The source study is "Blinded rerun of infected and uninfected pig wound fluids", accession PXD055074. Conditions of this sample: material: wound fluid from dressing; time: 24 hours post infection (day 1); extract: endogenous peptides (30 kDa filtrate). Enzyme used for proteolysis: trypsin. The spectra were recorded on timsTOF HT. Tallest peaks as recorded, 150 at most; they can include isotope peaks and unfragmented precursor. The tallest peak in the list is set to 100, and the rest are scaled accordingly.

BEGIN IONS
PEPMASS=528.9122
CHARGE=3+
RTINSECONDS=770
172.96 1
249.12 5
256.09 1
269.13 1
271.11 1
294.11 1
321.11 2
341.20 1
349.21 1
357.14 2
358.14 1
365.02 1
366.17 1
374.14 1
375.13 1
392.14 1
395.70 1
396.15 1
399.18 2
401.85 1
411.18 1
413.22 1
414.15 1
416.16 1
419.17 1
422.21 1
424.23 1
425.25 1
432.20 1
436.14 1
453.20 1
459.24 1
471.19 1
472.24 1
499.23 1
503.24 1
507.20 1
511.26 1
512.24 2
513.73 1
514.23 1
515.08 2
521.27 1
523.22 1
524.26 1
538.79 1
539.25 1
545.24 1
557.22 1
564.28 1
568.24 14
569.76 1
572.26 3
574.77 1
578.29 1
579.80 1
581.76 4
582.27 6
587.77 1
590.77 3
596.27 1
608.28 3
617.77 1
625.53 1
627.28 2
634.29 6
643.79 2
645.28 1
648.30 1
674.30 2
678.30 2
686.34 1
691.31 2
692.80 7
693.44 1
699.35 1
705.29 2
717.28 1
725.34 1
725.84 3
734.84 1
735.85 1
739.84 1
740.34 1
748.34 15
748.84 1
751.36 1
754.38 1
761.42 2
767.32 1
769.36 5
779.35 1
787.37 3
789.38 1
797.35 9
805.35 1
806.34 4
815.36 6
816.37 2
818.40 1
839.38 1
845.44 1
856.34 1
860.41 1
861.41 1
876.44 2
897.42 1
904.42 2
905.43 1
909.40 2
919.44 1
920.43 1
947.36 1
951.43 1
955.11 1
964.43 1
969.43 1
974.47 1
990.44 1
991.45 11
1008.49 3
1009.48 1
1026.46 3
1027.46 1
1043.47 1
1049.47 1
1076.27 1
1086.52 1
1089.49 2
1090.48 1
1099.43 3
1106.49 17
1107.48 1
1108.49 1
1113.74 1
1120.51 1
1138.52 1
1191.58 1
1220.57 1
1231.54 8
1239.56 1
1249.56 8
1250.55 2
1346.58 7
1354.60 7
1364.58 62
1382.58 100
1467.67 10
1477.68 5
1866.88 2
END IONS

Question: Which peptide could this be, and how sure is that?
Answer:
1. EFDGKTHPGGPGSDLA (confidence 99%)

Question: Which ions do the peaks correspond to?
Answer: b(14) at 1382.58, b(14)-H2O at 1364.58, b(11)-NH3 at 1106.49, b(15)++ at 748.34, b(7)-H2O at 797.35, b(13)-H2O at 1249.56, a(14) at 1354.60, b(7) at 815.36, b(13)++ at 634.29, a(2) at 249.12, b(15)-H2O at 1477.68, b(12)-H2O++ at 581.76, b(12)++ at 590.77, a(7) at 787.37, y(11) at 1008.49, b(10) at 1026.46, b(7)-H2O++ at 399.18, b(13)-H2O isotope at 1250.55, b(7) isotope at 816.37, b(6) at 678.30, internal PGGPG at 366.17, b(10)++ at 513.73, b(9) at 969.43, internal GGPG at 269.13, internal GKTH at 424.23, internal PGGPGS at 453.20, b(9)-H2O at 951.43, b(3) at 392.14, b(10) isotope at 1027.46

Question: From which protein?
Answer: Fibrinogen alpha chain (A0A8D1JIP8), residues 601 to 616 (not unique: other genes encoding it, 12).

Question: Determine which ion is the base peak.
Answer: Ion: b(14). m/z: 1382.58. Corresponds to the first 14 residues (EFDGKTHPGGPGSD), charge 1+.

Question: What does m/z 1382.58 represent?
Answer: mz=1382.58; ion=b(14); description=the first 14 residues (EFDGKTHPGGPGSD), charge 1+